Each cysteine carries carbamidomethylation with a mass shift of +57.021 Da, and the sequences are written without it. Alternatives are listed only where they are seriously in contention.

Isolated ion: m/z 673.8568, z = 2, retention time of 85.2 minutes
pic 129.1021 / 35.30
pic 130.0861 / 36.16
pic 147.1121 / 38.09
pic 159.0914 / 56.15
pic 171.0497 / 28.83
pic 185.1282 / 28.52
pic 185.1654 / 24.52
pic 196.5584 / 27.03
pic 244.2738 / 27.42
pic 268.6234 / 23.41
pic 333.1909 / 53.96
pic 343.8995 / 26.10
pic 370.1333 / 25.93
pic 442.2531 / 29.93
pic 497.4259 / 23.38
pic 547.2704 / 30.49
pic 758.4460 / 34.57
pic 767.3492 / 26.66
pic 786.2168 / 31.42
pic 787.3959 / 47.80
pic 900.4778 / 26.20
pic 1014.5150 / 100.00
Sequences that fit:
  RSDVESILNWK (90%)
Modifications: none
Molecular formula: C59H95N17O19
Calculated mass: 1345.6990 Da
Error: +0.0 ppm
Backbone bonds with an ion: 4 of 10
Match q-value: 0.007
From protein: Cytoplasmic aconitate hydratase (ACO1, A0A671UBX0)
Position in protein: 61-71
Taxon: Sparus aurata
Measured neutral mass: 1345.699 Da
Residues whose order the peaks leave open: R1-I7
Assignments:
pic 129.1021 / 35.30 [y1-H2O]
pic 130.0861 / 36.16 [y1-NH3]
pic 147.1121 / 38.09 [y1]
pic 159.0914 / 56.15 [imm. W]
pic 171.0497 / 28.83 [?]
pic 185.1282 / 28.52 [?]
pic 185.1654 / 24.52 [?]
pic 196.5584 / 27.03 [?]
pic 244.2738 / 27.42 [?]
pic 268.6234 / 23.41 [?]
pic 333.1909 / 53.96 [y2]
pic 343.8995 / 26.10 [?]
pic 370.1333 / 25.93 [?]
pic 442.2531 / 29.93 [?]
pic 497.4259 / 23.38 [?]
pic 547.2704 / 30.49 [?]
pic 758.4460 / 34.57 [?]
pic 767.3492 / 26.66 [?]
pic 786.2168 / 31.42 [?]
pic 787.3959 / 47.80 [b7]
pic 900.4778 / 26.20 [b8]
pic 1014.5150 / 100.00 [b9]

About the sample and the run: Taxonomy: Sparus aurata. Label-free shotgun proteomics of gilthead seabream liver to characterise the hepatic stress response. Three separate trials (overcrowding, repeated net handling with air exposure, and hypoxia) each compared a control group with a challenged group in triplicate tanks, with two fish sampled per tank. Liver proteins extracted in urea/thiourea/CHAPS, cleaned up, SP3 digestion with Trypsin/LysC; 500 ng peptides on nanoLC (50 cm C18 EASY-Spray) coupled to Q Exactive, positive-mode DDA top-10 HCD, label-free. Sample details: material: liver; trial: overcrowding; time: 54 days. The peptides come from proteins digested with trypsin. The instrument was Q Exactive.